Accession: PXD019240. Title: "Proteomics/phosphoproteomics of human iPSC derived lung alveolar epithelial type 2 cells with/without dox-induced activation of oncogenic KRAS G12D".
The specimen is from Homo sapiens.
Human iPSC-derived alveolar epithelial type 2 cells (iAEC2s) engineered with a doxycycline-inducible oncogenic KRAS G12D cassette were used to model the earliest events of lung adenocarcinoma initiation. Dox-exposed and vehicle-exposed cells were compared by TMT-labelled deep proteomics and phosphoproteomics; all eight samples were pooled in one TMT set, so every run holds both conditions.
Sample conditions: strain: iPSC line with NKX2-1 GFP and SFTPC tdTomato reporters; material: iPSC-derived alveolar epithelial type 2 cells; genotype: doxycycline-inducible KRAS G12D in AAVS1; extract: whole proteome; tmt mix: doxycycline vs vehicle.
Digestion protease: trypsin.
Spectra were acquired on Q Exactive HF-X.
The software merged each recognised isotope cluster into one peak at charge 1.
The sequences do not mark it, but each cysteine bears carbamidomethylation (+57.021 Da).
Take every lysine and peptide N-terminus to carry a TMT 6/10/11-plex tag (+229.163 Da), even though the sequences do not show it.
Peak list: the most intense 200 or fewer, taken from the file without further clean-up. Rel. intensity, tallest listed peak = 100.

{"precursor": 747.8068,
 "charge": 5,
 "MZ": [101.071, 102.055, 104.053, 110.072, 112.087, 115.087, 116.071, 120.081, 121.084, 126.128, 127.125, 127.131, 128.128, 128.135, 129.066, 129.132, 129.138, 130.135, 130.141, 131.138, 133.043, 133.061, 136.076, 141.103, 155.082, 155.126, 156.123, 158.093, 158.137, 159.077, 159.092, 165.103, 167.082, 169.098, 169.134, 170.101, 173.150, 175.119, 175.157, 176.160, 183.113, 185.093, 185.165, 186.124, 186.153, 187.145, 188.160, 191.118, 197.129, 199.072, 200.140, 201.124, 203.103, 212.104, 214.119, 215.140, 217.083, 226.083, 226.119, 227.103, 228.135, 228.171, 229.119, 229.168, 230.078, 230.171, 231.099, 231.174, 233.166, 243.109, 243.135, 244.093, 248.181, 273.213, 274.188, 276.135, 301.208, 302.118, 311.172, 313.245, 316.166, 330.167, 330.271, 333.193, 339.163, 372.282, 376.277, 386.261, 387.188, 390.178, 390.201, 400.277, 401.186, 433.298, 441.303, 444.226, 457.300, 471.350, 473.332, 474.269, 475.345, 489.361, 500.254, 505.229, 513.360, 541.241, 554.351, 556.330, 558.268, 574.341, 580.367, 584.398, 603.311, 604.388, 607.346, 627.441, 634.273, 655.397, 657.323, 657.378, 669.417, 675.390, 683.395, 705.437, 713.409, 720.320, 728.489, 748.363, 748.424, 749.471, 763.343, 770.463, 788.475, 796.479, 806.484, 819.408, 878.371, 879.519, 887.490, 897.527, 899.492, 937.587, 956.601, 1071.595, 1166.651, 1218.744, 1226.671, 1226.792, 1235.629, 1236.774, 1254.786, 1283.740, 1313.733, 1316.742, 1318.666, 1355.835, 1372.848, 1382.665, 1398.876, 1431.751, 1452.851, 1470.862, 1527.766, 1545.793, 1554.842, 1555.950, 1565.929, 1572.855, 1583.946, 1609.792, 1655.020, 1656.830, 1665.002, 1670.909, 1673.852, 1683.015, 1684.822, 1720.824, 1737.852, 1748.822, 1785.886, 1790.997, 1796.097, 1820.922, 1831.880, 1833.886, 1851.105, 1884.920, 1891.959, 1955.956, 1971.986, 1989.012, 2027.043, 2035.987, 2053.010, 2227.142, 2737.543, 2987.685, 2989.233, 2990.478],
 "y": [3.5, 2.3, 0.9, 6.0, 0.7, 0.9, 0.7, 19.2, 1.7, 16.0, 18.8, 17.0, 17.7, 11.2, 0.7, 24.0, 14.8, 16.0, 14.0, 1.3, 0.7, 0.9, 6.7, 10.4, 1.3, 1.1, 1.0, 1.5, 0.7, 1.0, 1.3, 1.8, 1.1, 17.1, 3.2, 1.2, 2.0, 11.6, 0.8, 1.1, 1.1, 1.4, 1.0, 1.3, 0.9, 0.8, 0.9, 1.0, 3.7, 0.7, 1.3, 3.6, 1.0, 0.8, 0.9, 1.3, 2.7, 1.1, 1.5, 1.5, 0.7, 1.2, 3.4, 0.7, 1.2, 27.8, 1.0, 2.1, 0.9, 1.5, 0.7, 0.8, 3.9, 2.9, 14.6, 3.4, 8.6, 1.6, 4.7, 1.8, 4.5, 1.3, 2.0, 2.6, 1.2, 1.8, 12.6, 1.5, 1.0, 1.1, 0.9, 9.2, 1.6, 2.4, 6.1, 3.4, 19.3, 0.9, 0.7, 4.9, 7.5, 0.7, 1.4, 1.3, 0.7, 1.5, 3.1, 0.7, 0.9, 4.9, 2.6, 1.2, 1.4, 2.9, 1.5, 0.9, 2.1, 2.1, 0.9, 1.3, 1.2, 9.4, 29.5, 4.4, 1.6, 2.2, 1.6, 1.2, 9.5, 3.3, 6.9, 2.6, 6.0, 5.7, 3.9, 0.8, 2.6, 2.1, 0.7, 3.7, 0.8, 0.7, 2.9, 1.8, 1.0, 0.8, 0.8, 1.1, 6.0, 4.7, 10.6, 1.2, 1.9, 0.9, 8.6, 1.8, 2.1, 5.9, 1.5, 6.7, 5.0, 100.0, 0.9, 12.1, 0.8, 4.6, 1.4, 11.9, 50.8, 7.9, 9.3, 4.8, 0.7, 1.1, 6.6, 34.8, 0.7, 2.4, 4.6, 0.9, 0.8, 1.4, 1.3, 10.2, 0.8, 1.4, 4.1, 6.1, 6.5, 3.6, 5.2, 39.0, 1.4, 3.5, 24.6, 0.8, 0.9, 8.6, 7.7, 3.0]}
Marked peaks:
101.071 → Q immonium
102.055 → E immonium
104.053 → M immonium
112.087 → R-NH3 immonium
120.081 → F immonium
121.084 → F immonium isotope
126.128 → reporter ion
127.125 → reporter ion
127.131 → reporter ion
128.128 → reporter ion
128.135 → reporter ion
129.132 → reporter ion
129.138 → reporter ion
130.135 → reporter ion
130.141 → reporter ion
131.138 → reporter ion
133.043 → C(cam) immonium
141.103 → int PA-CO
155.082 → int GP
158.093 → y1-NH3
169.098 → int PA
169.134 → int VP-CO
170.101 → int PA isotope
175.119 → y1
187.145 → int IT-CO
197.129 → int VP
199.072 → int TD-H2O
200.140 → int NL-CO
201.124 → int DL-CO
215.140 → int IT
217.083 → int TD
227.103 → int PE
228.135 → int NL
229.119 → int DL
230.171 → intact tag
231.174 → intact tag isotope
243.109 → int QN
243.135 → int EI
273.213 → a1
274.188 → y2
276.135 → int FQ
301.208 → b1
316.166 → int PAF
330.167 → int TDL
372.282 → a2
390.178 → int FQN
400.277 → b2
444.226 → int PAFQ
457.300 → b3
474.269 → y4
554.351 → b4
556.330 → int KTD-H2O
558.268 → int PAFQN
574.341 → int KTD
603.311 → y5
655.397 → a5
669.417 → b9-H2O++
675.390 → int TKTD
683.395 → b5
763.343 → y6
796.479 → b6
878.371 → y7
879.519 → b7-H2O
897.527 → b7
1226.792 → a8
1235.629 → y8
1236.774 → b8-H2O
1254.786 → b8
1318.666 → y9-CH4SO
1355.835 → b9
1382.665 → y9
1431.751 → y10-CH4SO
1452.851 → b10-H2O
1470.862 → b10
1545.793 → y11-CH4SO
1555.950 → a11
1565.929 → b11-H2O
1583.946 → b11
1609.792 → y11
1655.020 → a12
1665.002 → b12-H2O
1673.852 → y12-CH4SO
1683.015 → b12
1720.824 → y12-NH3
1737.852 → y12
1820.922 → y13-CH4SO
1851.105 → b14
1884.920 → y13
1891.959 → y14-CH4SO
1955.956 → y14
1989.012 → y15-CH4SO
2035.987 → y15-NH3
2053.010 → y15
Suggested sequence: AVGPEITKTDLVPAFQNLM(+15.99)KDCEAEVR - 0.99
PTMs: oxidation on M19 | Calculated mass: 3733.9992 Da | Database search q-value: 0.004 | Protein match: Serine/threonine-protein phosphatase 2A 65 kDa regulatory subunit A alpha isoform (PPP2R1A, P30153) | Species: Homo sapiens | Residues the ladder does not order: N17-L18, A24-E25